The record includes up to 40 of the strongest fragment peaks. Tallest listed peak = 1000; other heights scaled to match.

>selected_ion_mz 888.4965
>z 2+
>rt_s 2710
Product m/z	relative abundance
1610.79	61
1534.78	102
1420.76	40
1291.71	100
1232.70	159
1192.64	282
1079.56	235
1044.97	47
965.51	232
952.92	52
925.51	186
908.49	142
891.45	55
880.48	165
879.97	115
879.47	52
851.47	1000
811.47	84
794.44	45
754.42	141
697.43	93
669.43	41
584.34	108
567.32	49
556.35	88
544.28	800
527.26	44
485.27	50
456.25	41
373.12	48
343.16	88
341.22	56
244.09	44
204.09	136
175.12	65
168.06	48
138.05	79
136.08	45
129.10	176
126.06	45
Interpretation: KINEVLNNPPIPGSQR
Certainty: 99%
Other possibilities: none found
PTMs: none
Molecular formula: C77H130N24O24
Calculated mass: 1774.9690 Da
Bond coverage: 10 of 15
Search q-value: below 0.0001
Order not fixed by the main ion series: K1-I2, P10-I11, P12-Q15
What each peak is: y1 175.12; int. NE 244.09; int. NEV 343.16; int. INEV 456.25; b4 485.27; y5-NH3 527.26; y5 544.28; a5 556.35; b5-NH3 567.32; b5 584.34; a6 669.43; b6 697.43; y7 754.42; b7-NH3 794.44; b7 811.47; y8 851.47; parent-NH3²⁺ 879.97; b8-NH3 908.49; b8 925.51; y9 965.51; y10 1079.56; y11 1192.64; b11 1232.70; y12 1291.71; y13 1420.76; y14 1534.78

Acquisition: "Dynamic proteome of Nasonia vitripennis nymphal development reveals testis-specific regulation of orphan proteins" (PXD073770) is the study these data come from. The sample material stems from Nasonia vitripennis. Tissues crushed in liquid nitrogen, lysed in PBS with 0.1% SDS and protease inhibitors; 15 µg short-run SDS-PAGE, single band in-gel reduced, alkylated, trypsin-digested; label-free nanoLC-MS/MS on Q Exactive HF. Proteolysis: trypsin. Acquisition was done on Q Exactive HF.